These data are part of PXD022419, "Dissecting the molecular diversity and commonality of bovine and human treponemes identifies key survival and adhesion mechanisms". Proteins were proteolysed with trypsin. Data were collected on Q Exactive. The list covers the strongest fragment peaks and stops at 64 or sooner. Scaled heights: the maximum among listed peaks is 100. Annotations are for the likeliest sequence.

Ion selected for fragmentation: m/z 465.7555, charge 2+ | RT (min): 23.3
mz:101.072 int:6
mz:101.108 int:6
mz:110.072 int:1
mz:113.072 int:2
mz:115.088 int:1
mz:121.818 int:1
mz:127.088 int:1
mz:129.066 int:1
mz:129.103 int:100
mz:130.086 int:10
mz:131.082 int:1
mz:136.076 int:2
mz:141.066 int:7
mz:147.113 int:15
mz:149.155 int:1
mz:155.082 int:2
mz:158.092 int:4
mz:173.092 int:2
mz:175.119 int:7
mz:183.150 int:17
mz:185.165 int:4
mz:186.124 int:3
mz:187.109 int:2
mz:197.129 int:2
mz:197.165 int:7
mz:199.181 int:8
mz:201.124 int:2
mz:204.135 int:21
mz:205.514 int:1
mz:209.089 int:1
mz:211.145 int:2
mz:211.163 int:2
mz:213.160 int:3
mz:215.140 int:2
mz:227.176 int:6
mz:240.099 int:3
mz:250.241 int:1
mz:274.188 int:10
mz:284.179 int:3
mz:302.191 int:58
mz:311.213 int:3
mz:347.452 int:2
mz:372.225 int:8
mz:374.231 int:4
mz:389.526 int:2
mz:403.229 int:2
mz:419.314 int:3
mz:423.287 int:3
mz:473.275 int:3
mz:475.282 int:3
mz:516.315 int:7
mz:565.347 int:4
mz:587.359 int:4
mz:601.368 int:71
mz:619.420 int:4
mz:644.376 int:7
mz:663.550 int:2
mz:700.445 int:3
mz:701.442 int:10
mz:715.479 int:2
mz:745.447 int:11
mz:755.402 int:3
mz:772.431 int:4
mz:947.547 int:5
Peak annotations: 175.119 is y1, 274.188 is y2, 403.229 is y3, 516.315 is y4, 644.376 is y5, 772.431 is y6, 158.092 is y1-NH3, 755.402 is y6-NH3, 141.066 is b2-H2O, 131.082 is a2, 101.072 is immonium Q
Ranked matches: {"GTQQLEVR": 0.90}
PTMs: none | Formula: C38H67N13O14 | Share of listed intensity explained: 11% | Order taken from the database: G1-T2